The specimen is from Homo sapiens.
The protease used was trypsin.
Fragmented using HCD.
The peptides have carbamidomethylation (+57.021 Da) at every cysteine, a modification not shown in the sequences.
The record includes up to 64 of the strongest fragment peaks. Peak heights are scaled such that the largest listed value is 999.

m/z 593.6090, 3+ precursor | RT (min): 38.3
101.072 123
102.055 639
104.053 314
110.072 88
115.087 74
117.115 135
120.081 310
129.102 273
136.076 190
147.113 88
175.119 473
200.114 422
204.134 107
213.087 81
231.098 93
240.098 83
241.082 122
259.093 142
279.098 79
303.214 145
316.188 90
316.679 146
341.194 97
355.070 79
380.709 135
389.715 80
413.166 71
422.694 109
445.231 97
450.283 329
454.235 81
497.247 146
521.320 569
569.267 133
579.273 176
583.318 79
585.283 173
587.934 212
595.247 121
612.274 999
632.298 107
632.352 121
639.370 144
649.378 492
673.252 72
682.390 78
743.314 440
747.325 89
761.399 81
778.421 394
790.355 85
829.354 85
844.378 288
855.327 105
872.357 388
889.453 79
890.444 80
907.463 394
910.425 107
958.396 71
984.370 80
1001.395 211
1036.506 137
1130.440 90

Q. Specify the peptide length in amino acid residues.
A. Residues: 14.

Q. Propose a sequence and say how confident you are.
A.
#1 (+43.01)-RPAEDMEEEQAFKR: secure, 99%

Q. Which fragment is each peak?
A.
m/z 175.119: y1
m/z 303.214: y2
m/z 450.283: y3
m/z 521.320: y4
m/z 649.378: y5
m/z 778.421: y6
m/z 389.715: y6^2+
m/z 907.463: y7
m/z 454.235: y7^2+
m/z 1036.506: y8
m/z 790.355: y13^2+
m/z 200.114: b1
m/z 497.247: b4
m/z 612.274: b5
m/z 743.314: b6
m/z 872.357: b7
m/z 1001.395: b8
m/z 1130.440: b9
m/z 632.352: y5-NH3
m/z 316.679: y5-NH3^2+
m/z 761.399: y6-NH3
m/z 380.709: y6-H2O^2+
m/z 889.453: y7-H2O
m/z 890.444: y7-NH3
m/z 445.231: y7-H2O^2+
m/z 595.247: b5-NH3
m/z 855.327: b7-NH3
m/z 984.370: b8-NH3
m/z 587.934: precursor-NH3^3+
m/z 231.098: int. EE-CO
m/z 241.082: int. EE-H2O
m/z 259.093: int. EE
m/z 413.166: int. PAED
m/z 673.252: int. PAEDME
m/z 101.072: Imm-Q
m/z 102.055: Imm-E
m/z 104.053: Imm-M
m/z 120.081: Imm-F

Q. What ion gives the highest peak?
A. Ion: b5. m/z: 612.274. Corresponds to the first 5 residues (RPAED), charge 1+.